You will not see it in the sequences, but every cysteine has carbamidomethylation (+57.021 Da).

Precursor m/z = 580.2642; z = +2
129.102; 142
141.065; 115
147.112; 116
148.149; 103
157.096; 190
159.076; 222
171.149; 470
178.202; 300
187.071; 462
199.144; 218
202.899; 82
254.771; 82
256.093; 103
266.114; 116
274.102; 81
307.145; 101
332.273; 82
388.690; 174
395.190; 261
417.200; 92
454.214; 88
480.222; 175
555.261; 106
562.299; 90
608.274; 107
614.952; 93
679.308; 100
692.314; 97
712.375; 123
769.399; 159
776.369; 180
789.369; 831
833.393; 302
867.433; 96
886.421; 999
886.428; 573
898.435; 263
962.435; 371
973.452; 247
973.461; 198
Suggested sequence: GESPPHTFCK, 0.99
Calculated monoisotopic mass: 1158.5128 Da
Share of listed intensity explained: 44%
Backbone bonds with an ion: 8 of 9
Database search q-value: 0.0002
Precursor neutral mass: 1158.514 Da
Assigned peaks: y1-18 129.102; y1 147.112; a2 159.076; b2 187.071; b3-18 256.093; b3 274.102; y2 307.145; y6^2 395.190; y3 454.214; y4 555.261; y5 692.314; y6 789.369; y7 886.421; y8 973.452

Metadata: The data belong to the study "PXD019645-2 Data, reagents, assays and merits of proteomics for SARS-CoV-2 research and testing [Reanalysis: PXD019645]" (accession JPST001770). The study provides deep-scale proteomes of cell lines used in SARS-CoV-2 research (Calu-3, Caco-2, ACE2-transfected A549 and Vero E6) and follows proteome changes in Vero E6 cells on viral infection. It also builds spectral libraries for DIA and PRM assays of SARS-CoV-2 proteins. enzyme=trypsin. Instrument used: Orbitrap Fusion Lumos.